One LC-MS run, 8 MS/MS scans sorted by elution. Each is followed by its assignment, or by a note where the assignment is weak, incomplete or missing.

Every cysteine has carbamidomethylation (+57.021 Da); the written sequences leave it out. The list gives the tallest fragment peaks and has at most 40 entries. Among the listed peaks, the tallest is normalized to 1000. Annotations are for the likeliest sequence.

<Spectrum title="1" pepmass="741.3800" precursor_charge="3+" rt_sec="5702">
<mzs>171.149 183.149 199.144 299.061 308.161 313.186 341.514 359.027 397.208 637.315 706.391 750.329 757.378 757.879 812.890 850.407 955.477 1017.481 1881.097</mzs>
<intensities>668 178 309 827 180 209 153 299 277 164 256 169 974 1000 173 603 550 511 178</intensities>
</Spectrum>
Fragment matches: 750.329 y6; 1017.481 y9; 757.378 y14^2+; 850.407 y16^2+; 955.477 y18^2+; 199.144 b2; 313.186 b3; 812.890 y15-H2O^2+; 171.149 a2; 397.208 internal PLGE; 757.879 y14^2+ 13C
Ranked matches:
- VVNPLGEPVDGKGPIETTES(+27.99)R	15%
- VVNPLGEPVDGKGPIET(+27.99)TESR	10%
- VVNPLGEPVDGKGPIETT(+27.99)ESR	10%
Localization is not certain.
Neutral mass: 2221.118 Da

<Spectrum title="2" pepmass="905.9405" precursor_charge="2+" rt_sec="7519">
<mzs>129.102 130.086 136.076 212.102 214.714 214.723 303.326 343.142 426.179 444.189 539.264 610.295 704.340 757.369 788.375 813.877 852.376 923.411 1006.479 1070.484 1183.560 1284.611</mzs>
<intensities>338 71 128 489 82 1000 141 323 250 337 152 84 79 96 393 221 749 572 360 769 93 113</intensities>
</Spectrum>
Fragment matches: 852.376 y8; 923.411 y9; 1070.484 y10; 1183.560 y11; 1284.611 y12; 813.877 y15^2+; 129.102 y1-H2O; 130.086 y1-NH3; 788.375 y8-CH4SO; 1006.479 y10-CH4SO; 610.295 b6-H2O; 343.142 internal PNM; 444.189 internal PNMT; 704.340 internal PNMTIF
Ranked matches:
- AIPNMTIFAPSSN(+0.98)ATM(+15.99)K	75%
- AIPNMTIFAP(+15.99)SSN(+0.98)ATMK	5%
Localization is not certain.
Neutral mass: 1809.866 Da

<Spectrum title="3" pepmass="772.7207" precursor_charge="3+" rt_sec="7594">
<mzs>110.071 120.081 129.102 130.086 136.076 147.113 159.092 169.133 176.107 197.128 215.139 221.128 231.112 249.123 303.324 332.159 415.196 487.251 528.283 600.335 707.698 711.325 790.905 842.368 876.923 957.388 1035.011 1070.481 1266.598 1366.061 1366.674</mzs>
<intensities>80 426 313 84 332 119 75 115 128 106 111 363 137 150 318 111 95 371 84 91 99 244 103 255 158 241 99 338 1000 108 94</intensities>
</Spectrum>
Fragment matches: 147.113 y1; 711.325 y6; 842.368 y7; 957.388 y8; 1070.481 y9; 1266.598 y11; 790.905 y14^2+; 876.923 y16^2+; 249.123 b2; 129.102 y1-H2O; 130.086 y1-NH3; 231.112 b2-H2O; 332.159 b3-H2O; 221.128 a2; 169.133 internal VP-CO; 197.128 internal VP; 215.139 internal TI; 120.081 imm F; 136.076 imm Y
Ranked matches:
- FTTIVGDSKVPVLDMASNYEK with an M+2 precursor	90%
Share of listed intensity explained: 74%
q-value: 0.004
Neutral mass: 2315.140 Da (M+2 peak)
Order not shown by the fragments: F1-T2, T3-V5, G6-D7, S8-V10, P11-V12, A16-E20

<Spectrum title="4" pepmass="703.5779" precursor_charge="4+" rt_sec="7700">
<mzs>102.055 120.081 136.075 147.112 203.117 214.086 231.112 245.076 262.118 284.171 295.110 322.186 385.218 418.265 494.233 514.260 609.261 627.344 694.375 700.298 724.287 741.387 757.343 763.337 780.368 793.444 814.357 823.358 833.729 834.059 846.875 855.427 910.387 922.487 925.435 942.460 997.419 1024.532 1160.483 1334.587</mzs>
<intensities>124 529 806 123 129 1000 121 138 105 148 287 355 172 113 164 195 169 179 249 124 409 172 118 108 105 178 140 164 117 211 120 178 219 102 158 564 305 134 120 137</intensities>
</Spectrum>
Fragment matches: none
Ranked matches: no reliable match
Neutral mass: 2810.282 Da

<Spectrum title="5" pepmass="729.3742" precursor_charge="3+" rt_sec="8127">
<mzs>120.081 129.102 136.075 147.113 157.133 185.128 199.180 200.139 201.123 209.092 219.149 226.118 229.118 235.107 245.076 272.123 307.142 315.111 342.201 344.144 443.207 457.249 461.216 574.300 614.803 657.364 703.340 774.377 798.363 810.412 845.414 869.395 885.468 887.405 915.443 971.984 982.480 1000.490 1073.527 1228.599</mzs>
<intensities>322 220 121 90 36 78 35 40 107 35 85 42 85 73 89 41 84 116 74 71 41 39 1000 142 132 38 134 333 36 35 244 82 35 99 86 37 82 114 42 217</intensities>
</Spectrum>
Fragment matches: none
Ranked matches: unidentified
Neutral mass: 2185.101 Da

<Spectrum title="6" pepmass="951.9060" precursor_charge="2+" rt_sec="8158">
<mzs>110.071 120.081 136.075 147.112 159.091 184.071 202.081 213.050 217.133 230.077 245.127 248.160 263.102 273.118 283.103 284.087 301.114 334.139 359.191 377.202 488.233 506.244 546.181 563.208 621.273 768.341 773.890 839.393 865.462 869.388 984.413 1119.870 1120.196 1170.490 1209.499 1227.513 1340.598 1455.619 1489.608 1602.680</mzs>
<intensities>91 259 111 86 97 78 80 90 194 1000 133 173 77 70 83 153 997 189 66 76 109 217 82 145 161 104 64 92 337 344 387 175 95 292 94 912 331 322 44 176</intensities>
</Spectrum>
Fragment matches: none
Ranked matches: no peptide assigned
Neutral mass: 1901.797 Da

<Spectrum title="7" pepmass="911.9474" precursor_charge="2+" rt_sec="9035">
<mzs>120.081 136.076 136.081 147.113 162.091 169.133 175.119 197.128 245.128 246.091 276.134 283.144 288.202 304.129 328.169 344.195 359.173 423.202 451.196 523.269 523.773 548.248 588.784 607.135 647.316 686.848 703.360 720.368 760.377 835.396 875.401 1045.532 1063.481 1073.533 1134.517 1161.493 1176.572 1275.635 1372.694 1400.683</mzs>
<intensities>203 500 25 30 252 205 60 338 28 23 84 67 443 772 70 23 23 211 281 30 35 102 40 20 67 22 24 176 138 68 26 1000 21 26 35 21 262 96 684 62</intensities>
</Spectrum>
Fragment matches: 175.119 y1; 288.202 y2; 720.368 y6; 835.396 y7; 1045.532 y9; 523.269 y9^2+; 1176.572 y10; 588.784 y10^2+; 1275.635 y11; 1372.694 y12; 686.848 y12^2+; 760.377 y13^2+; 304.129 b3; 451.196 b4; 548.248 b5; 647.316 b6; 875.401 b8; 276.134 a3; 423.202 a4; 169.133 internal PV-CO; 197.128 internal PV; 245.128 internal FP; 328.169 internal PVM; 344.195 internal FPV; 120.081 imm F; 136.076 imm Y; 523.773 y9^2+ 13C
Ranked matches:
- (+26.02)-GGYFPVMPIDSMVDLR	85%
Share of listed intensity explained: 90%
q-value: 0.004
Neutral mass: 1821.880 Da
Order not shown by the fragments: G1-Y3, S11-D14

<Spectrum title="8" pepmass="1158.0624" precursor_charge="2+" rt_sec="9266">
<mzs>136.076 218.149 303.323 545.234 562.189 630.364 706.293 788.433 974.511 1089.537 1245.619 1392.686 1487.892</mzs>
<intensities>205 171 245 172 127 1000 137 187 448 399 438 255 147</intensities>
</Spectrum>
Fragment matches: 218.149 y2; 630.364 y6; 788.433 y8; 974.511 y9; 1089.537 y10; 1245.619 y12; 1392.686 y13; 545.234 b5-NH3; 136.076 imm Y
Ranked matches:
- QVYGNFDVFGVDWGTPMALAK	90%
Share of listed intensity explained: 83%
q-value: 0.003
Neutral mass: 2314.110 Da
Order not shown by the fragments: Q1-V8, G10-V11, G14-T15, P16-L19, A20-K21

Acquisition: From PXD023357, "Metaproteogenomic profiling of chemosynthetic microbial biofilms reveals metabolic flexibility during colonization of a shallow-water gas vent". Metaproteogenomic study of filamentous chemosynthetic microbial biofilms at a shallow-water CO2/H2S gas vent, comparing a young biofilm (grown 4 days on glass slides) with an established filament community on rocks. One sample of each stage was analysed by label-free metaproteomics, with metagenomes used for protein identification. Recorded for this sample: organism: microbial mat metagenome (Epsilon- and Gammaproteobacteria); material: filamentous microbial biofilm; setting: shallow-water marine gas vent, about 3 m depth; extract: total protein, Laemmli buffer and urea, in-gel trypsin digest; method: label-free nanoLC-MS/MS, C18, Q Exactive HF, data-dependent acquisition. Digested with trypsin.